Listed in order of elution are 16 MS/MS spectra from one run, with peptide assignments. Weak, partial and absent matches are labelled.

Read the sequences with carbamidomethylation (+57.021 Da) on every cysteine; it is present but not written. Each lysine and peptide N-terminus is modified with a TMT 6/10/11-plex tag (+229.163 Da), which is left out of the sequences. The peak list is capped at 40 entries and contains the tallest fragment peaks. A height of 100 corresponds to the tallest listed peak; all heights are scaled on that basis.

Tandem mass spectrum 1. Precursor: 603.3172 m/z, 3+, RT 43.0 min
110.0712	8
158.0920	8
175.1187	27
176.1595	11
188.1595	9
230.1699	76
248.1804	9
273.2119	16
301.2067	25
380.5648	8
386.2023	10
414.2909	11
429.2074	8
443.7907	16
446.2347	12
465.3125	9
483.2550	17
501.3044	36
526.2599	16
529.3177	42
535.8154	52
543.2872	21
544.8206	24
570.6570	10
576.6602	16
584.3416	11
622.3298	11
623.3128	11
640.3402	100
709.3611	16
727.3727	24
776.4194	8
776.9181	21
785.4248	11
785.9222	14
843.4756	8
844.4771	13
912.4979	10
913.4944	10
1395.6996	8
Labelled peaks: 158.0920 -> y1-NH3, 175.1187 -> y1, 230.1699 -> tag ion, 273.2119 -> a1, 301.2067 -> b1, 414.2909 -> b2, 429.2074 -> y4-NH3, 443.7907 -> b4²⁺, 446.2347 -> y4, 501.3044 -> b5²⁺, 526.2599 -> y5-NH3, 529.3177 -> b3, 535.8154 -> b6-H3PO4²⁺, 543.2872 -> y5, 570.6570 -> precursor-H3PO4³⁺, 584.3416 -> b7-H3PO4²⁺, 622.3298 -> y6-H2O, 623.3128 -> y6-NH3, 640.3402 -> y6, 709.3611 -> y7-H3PO4
Call: ALDKDS[Phospho]PPPSSR
Certainty: very strong

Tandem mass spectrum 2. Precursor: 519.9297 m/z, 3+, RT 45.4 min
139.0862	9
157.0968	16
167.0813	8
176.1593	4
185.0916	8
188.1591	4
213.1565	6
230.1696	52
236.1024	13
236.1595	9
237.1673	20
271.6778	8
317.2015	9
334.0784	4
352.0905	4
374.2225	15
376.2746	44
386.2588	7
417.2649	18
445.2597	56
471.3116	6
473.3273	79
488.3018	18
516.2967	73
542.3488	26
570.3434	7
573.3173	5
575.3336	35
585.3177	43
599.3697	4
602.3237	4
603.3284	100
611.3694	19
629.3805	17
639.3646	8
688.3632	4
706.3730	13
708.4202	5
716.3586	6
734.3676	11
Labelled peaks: 157.0968 -> internal-PS-CO, 167.0813 -> internal-PS-H2O, 185.0916 -> internal-PS, 230.1696 -> tag ion, 237.1673 -> y2²⁺, 271.6778 -> y3-H3PO4²⁺, 317.2015 -> b1, 334.0784 -> internal-PSS[Phospho]-H2O, 352.0905 -> internal-PSS[Phospho], 374.2225 -> b2, 376.2746 -> y1, 417.2649 -> a3, 445.2597 -> b3, 473.3273 -> y2, 488.3018 -> a4, 516.2967 -> b4, 542.3488 -> y3-H3PO4, 575.3336 -> a5, 585.3177 -> b5-H2O, 603.3284 -> b5, 629.3805 -> y4-H3PO4, 706.3730 -> a6, 716.3586 -> b6-H2O, 734.3676 -> b6
Call: SGAASMPSS[Phospho]PK
Certainty: very strong

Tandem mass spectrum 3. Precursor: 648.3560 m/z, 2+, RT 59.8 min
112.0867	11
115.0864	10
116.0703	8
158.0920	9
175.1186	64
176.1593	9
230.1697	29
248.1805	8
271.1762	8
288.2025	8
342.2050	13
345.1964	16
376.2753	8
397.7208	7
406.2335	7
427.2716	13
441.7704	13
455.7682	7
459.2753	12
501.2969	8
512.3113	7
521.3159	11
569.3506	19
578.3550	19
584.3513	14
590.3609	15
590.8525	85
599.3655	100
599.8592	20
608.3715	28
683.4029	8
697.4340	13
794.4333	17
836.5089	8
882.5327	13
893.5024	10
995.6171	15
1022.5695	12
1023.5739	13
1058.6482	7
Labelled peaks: 112.0867 -> imm R-NH3, 158.0920 -> y1-NH3, 175.1186 -> y1, 230.1697 -> tag ion, 271.1762 -> y2-NH3, 288.2025 -> y2, 342.2050 -> b4-H3PO4²⁺, 345.1964 -> b1, 406.2335 -> b5-H3PO4²⁺, 427.2716 -> y7-H3PO4²⁺, 455.7682 -> b6-H3PO4²⁺, 501.2969 -> b2, 512.3113 -> b7-H3PO4²⁺, 584.3513 -> y5-H3PO4, 599.3655 -> precursor-H3PO4²⁺, 683.4029 -> b4-H3PO4, 697.4340 -> y6-H3PO4
Call: DRLS[Phospho]QVLR
Certainty: very strong

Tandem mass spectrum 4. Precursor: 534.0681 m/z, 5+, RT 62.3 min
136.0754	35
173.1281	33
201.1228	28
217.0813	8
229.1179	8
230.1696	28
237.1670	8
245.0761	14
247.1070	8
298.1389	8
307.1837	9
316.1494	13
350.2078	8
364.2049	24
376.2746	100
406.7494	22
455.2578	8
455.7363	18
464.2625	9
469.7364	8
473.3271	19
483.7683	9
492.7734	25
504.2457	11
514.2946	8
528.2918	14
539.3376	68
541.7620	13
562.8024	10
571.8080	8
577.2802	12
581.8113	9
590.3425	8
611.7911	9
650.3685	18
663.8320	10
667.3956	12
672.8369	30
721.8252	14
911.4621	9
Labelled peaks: 136.0754 -> imm Y, 173.1281 -> internal-IS-CO, 201.1228 -> internal-IS, 217.0813 -> internal-DE-CO, 229.1179 -> internal-DI, 230.1696 -> tag ion, 245.0761 -> internal-DE, 298.1389 -> internal-SDI-H2O, 307.1837 -> b4-H3PO4²⁺, 316.1494 -> internal-SDI, 364.2049 -> b5-H3PO4²⁺, 376.2746 -> y1, 464.2625 -> b7-H3PO4²⁺, 469.7364 -> b6²⁺, 492.7734 -> b8-H3PO4²⁺, 504.2457 -> b7-H2O²⁺, 528.2918 -> b9-H3PO4²⁺, 539.3376 -> y2, 541.7620 -> b8²⁺, 571.8080 -> b10-H3PO4²⁺, 577.2802 -> b9²⁺, 611.7911 -> b10-H2O²⁺, 650.3685 -> y3-NH3, 667.3956 -> y3, 672.8369 -> b12-H3PO4²⁺, 721.8252 -> b12²⁺, 911.4621 -> y5
Call: RTGS[Phospho]NISGASSDISLDEQYK
Certainty: moderate
Other contenders: RT[Phospho]GSNISGASSDISLDEQYK (very weak)
Same sequence; the site is what is uncertain.

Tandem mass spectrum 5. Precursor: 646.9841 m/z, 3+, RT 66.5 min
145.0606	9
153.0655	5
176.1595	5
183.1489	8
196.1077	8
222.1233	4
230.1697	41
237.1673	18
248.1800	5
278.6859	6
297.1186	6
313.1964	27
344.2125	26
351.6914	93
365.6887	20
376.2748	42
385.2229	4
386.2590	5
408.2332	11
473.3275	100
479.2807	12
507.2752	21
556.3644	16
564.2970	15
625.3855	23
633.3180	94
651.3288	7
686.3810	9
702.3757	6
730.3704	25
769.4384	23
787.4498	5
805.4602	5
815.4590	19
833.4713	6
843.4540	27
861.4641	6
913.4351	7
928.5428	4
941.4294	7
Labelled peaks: 145.0606 -> internal-SG, 230.1697 -> tag ion, 237.1673 -> y2²⁺, 278.6859 -> y3-H3PO4²⁺, 344.2125 -> b1, 376.2748 -> y1, 473.3275 -> y2, 479.2807 -> a2, 507.2752 -> b2, 556.3644 -> y3-H3PO4, 564.2970 -> b3, 633.3180 -> b4-H3PO4, 730.3704 -> b5-H3PO4, 787.4498 -> y6-H3PO4, 843.4540 -> b6-H3PO4, 913.4351 -> a6, 941.4294 -> b6
Call: NYGS[Phospho]PLISGST[Phospho]PK
Certainty: strong

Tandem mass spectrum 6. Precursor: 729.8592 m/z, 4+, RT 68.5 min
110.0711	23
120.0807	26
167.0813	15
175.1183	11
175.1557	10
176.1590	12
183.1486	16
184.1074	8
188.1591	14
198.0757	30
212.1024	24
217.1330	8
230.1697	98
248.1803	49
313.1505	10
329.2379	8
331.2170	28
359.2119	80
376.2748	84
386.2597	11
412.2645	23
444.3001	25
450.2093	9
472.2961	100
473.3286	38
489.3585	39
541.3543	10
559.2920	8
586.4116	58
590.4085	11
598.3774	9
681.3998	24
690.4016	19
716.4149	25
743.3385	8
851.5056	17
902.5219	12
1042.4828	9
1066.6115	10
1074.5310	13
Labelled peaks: 110.0711 -> imm H, 120.0807 -> imm F, 184.1074 -> internal-PN-CO, 212.1024 -> internal-PN, 230.1697 -> tag ion, 313.1505 -> internal-PNT, 331.2170 -> a1, 359.2119 -> b1, 376.2748 -> y1, 444.3001 -> a2, 450.2093 -> internal-PNTH, 472.2961 -> b2, 489.3585 -> y2, 541.3543 -> a3, 586.4116 -> y3, 716.4149 -> b4, 1074.5310 -> b7
Call: EIPFNEDPNPNTHSSGPST[Phospho]PLK
Certainty: very weak
Other contenders: EIPFNEDPNPNTHSSGPS[Phospho]TPLK (very weak); EIPFNEDPNPNTHS[Phospho]SGPSTPLK (very weak); EIPFNEDPNPNTHSS[Phospho]GPSTPLK (very weak)
Same sequence; the site is what is uncertain.

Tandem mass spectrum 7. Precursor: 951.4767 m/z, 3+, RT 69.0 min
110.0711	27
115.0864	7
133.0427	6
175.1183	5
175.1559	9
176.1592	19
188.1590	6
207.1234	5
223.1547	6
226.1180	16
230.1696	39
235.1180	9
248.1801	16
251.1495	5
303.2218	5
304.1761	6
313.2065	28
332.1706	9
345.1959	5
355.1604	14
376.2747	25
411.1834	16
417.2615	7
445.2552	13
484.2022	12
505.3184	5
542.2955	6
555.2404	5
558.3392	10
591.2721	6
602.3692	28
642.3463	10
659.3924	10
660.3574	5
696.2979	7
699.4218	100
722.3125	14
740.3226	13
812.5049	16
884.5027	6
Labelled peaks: 110.0711 -> imm H, 133.0427 -> imm C(cam), 207.1234 -> internal-PH-CO, 223.1547 -> internal-HI-CO, 226.1180 -> internal-PQ, 230.1696 -> tag ion, 235.1180 -> internal-PH, 251.1495 -> internal-HI, 332.1706 -> internal-PPH, 355.1604 -> internal-PQE, 376.2747 -> y1, 411.1834 -> b1, 445.2552 -> internal-PPHI, 484.2022 -> internal-PQEE, 505.3184 -> y2, 555.2404 -> internal-PQEEA, 558.3392 -> internal-PPHIL, 591.2721 -> b3-H2O, 602.3692 -> y3, 642.3463 -> b4-H3PO4, 699.4218 -> y4, 722.3125 -> b4-H2O, 740.3226 -> b4, 812.5049 -> y5
Call: T[Phospho]PTMPQEEAAACPPHILPPEK
Certainty: strong

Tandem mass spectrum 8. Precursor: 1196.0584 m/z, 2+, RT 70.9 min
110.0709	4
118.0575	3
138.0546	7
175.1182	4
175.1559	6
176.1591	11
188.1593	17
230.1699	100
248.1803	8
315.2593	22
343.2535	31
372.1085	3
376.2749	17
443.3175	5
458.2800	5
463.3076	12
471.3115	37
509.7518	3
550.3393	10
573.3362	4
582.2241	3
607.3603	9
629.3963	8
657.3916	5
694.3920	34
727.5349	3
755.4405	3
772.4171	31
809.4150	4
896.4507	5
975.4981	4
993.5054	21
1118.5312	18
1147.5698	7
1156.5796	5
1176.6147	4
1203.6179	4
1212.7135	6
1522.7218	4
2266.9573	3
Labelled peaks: 230.1699 -> tag ion, 315.2593 -> a1, 343.2535 -> b1, 376.2749 -> y1, 443.3175 -> a2, 463.3076 -> y2, 471.3115 -> b2, 550.3393 -> y3, 607.3603 -> y4, 629.3963 -> a3, 657.3916 -> b3, 694.3920 -> y5, 772.4171 -> b4, 809.4150 -> y6, 896.4507 -> y7, 975.4981 -> y8-H2O, 993.5054 -> y8, 1118.5312 -> b8
Call: LQWDGSSDLS[Phospho]PSDSGSSK
Certainty: very strong

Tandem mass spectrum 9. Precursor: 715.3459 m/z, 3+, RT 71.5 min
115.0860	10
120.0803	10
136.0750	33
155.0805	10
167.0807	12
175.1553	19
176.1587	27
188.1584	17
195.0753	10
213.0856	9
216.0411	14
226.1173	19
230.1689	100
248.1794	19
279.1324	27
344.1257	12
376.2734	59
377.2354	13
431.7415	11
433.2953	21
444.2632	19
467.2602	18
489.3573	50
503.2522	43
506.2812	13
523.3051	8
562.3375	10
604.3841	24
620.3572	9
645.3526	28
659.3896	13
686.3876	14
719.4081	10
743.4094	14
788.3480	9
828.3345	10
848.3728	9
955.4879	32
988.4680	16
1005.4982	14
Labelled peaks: 120.0803 -> imm F, 136.0750 -> imm Y, 216.0411 -> imm Y(ph), 230.1689 -> tag ion, 344.1257 -> internal-PMD, 376.2734 -> y1, 377.2354 -> b1, 489.3573 -> y2, 503.2522 -> b6²⁺, 506.2812 -> b2, 604.3841 -> y3, 645.3526 -> b3-NH3, 828.3345 -> b10²⁺, 988.4680 -> b6-NH3, 1005.4982 -> b6
Call: FERPMDY[Phospho]YEDLK
Certainty: weak
Other contenders: FERPMDYY[Phospho]EDLK (weak)
Same sequence; the site is what is uncertain.

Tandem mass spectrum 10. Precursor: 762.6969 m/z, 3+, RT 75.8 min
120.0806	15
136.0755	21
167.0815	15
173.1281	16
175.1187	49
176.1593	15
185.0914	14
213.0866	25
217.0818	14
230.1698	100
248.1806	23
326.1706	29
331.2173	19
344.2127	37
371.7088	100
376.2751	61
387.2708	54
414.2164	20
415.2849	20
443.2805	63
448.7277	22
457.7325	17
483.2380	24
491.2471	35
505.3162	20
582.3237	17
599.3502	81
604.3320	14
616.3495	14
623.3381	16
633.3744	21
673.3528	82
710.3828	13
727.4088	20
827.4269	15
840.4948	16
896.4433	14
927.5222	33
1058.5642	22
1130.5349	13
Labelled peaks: 175.1187 -> y1, 230.1698 -> tag ion, 326.1706 -> internal-PDL, 331.2173 -> b1, 387.2708 -> y3, 491.2471 -> b2, 582.3237 -> y5-NH3, 599.3502 -> y5, 604.3320 -> b3, 673.3528 -> b4-H3PO4, 710.3828 -> y6-NH3, 727.4088 -> y6, 827.4269 -> b6-H3PO4, 840.4948 -> y7, 927.5222 -> y8, 1058.5642 -> y9, 1130.5349 -> b9-H3PO4
Call: TCLS[Phospho]PGSSEMSLQPDLVR
Certainty: very strong

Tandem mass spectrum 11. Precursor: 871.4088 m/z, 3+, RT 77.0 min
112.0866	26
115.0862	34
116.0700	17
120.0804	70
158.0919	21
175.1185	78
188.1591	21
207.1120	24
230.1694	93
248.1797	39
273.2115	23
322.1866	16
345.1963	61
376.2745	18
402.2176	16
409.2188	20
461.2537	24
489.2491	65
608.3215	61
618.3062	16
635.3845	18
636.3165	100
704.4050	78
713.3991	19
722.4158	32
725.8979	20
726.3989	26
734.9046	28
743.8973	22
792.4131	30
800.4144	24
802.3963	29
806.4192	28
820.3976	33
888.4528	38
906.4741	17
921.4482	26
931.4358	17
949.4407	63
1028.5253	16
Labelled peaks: 112.0866 -> imm R-NH3, 120.0804 -> imm F, 158.0919 -> y1-NH3, 175.1185 -> y1, 230.1694 -> tag ion, 322.1866 -> y2, 345.1963 -> b1, 402.2176 -> b2, 409.2188 -> y3, 461.2537 -> a3, 489.2491 -> b3, 608.3215 -> a4, 618.3062 -> b4-H2O, 635.3845 -> y5, 636.3165 -> b4, 704.4050 -> y6-H3PO4, 820.3976 -> b6, 921.4482 -> a7, 931.4358 -> b7-H2O, 949.4407 -> b7
Call: DGSFPSEPGLRRS[Phospho]DS[Phospho]LLSFR
Certainty: strong

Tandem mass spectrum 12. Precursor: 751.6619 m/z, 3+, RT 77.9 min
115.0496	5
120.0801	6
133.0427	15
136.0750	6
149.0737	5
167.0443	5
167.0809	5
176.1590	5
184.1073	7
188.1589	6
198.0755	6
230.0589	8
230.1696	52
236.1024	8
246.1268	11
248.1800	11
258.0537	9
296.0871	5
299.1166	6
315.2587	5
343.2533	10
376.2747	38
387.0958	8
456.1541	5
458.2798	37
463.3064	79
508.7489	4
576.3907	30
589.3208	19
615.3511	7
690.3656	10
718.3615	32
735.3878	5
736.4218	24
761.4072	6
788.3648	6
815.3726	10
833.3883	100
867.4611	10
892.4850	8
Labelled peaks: 133.0427 -> imm C(cam), 230.1696 -> tag ion, 315.2587 -> a1, 343.2533 -> b1, 376.2747 -> y1, 458.2798 -> b2, 463.3064 -> y2, 576.3907 -> y3, 589.3208 -> b3, 690.3656 -> a4, 718.3615 -> b4, 736.4218 -> y4, 815.3726 -> b5-H2O, 833.3883 -> b5, 867.4611 -> y5
Call: LDMEDPS[Phospho]CEMCLSK
Certainty: very strong

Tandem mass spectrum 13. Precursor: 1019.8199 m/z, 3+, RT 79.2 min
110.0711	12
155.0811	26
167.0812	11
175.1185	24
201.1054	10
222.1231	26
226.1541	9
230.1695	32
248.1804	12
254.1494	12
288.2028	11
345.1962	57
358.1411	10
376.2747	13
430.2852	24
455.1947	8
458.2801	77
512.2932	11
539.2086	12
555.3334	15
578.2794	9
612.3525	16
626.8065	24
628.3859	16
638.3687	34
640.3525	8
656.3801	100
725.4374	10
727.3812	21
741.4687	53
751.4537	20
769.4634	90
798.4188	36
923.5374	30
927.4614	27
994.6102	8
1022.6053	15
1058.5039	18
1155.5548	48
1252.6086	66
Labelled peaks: 110.0711 -> imm H, 155.0811 -> internal-PG, 175.1185 -> y1, 230.1695 -> tag ion, 254.1494 -> internal-PGV, 288.2028 -> y2, 345.1962 -> b1, 358.1411 -> internal-PME, 430.2852 -> a2, 455.1947 -> internal-EPPM, 458.2801 -> b2, 512.2932 -> y4, 555.3334 -> b3, 578.2794 -> y10²⁺, 626.8065 -> y11²⁺, 628.3859 -> a4, 638.3687 -> b4-H2O, 640.3525 -> y5, 656.3801 -> b4, 727.3812 -> y6, 741.4687 -> a5, 751.4537 -> b5-H2O, 769.4634 -> b5, 798.4188 -> y7, 923.5374 -> b7, 927.4614 -> y8, 994.6102 -> a8, 1022.6053 -> b8, 1058.5039 -> y9, 1155.5548 -> y10, 1252.6086 -> y11
Call: DLPTIPGVTS[Phospho]PSSDEPPMEASQSHLR
Certainty: weak
Other contenders: DLPTIPGVTSPSS[Phospho]DEPPMEASQSHLR (very weak); DLPTIPGVTSPS[Phospho]SDEPPMEASQSHLR (very weak); DLPTIPGVT[Phospho]SPSSDEPPMEASQSHLR (very weak)
Same sequence; the site is what is uncertain.

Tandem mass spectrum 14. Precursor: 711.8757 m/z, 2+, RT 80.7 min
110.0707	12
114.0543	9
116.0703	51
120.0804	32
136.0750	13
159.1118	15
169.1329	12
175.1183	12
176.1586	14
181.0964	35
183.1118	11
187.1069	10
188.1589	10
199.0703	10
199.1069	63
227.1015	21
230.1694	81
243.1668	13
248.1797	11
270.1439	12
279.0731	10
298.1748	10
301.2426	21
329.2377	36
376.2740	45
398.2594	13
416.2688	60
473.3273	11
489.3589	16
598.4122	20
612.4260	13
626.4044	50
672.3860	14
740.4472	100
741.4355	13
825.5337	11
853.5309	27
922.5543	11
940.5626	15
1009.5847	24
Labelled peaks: 116.0703 -> y1, 159.1118 -> internal-SV-CO, 187.1069 -> internal-SV, 199.1069 -> y2-H3PO4, 230.1694 -> tag ion, 279.0731 -> y2-H2O, 298.1748 -> y3-H3PO4, 301.2426 -> a1, 329.2377 -> b1, 398.2594 -> b2-H2O, 416.2688 -> b2, 598.4122 -> a4, 626.4044 -> b4, 740.4472 -> b5, 825.5337 -> a6, 853.5309 -> b6, 922.5543 -> b7-H2O, 940.5626 -> b7, 1009.5847 -> b8-H2O
Call: VSPLNLSSVT[Phospho]P
Certainty: very strong

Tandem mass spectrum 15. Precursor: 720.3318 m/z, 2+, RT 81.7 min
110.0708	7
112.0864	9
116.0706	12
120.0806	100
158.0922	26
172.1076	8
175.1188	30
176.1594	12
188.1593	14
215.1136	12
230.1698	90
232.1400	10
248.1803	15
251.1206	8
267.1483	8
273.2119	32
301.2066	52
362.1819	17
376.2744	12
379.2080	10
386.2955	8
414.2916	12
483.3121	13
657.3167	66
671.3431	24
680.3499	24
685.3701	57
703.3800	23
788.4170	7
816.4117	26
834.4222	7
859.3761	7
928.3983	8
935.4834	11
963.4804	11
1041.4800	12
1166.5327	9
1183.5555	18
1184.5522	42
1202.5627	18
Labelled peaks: 112.0864 -> imm R-NH3, 120.0806 -> imm F, 158.0922 -> y1-NH3, 175.1188 -> y1, 215.1136 -> y2-NH3, 230.1698 -> tag ion, 232.1400 -> y2, 273.2119 -> a1, 301.2066 -> b1, 362.1819 -> y3-NH3, 379.2080 -> y3, 386.2955 -> a2, 414.2916 -> b2, 483.3121 -> b3-H3PO4, 657.3167 -> y5, 671.3431 -> precursor-H3PO4²⁺, 685.3701 -> b5-H3PO4, 816.4117 -> b6-H3PO4, 859.3761 -> y7, 928.3983 -> y8-H3PO4, 963.4804 -> b7-H3PO4, 1041.4800 -> y9-H3PO4
Call: AIS[Phospho]SDMFFGR
Certainty: very strong

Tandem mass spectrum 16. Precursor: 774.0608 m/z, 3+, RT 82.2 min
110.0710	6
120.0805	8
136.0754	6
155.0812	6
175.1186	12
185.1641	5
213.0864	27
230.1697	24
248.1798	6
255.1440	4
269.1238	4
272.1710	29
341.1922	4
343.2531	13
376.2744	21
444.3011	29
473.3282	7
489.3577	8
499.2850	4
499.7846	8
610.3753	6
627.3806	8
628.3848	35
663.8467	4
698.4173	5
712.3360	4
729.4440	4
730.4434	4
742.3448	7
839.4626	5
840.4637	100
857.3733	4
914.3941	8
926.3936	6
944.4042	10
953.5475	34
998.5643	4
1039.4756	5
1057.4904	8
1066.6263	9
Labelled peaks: 175.1186 -> y1, 213.0864 -> internal-PD, 230.1697 -> tag ion, 255.1440 -> y2-NH3, 272.1710 -> y2, 341.1922 -> y3-H3PO4, 343.2531 -> b1, 444.3011 -> b2, 610.3753 -> b4-H2O, 628.3848 -> b4, 742.3448 -> y7-H3PO4, 840.4637 -> b6, 857.3733 -> y8-H3PO4, 944.4042 -> y9-H3PO4, 953.5475 -> b7, 1057.4904 -> y10-H3PO4, 1066.6263 -> b8
Call: LTPSPDIIVLSDNEASS[Phospho]PR
Certainty: strong

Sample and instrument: Source organism: Homo sapiens. The sample: strain: KKU-213; material: biliary tract cancer cells; extract: IMAC phosphopeptide enrichment. Enzymatic digestion was performed using trypsin. The instrument was Q Exactive.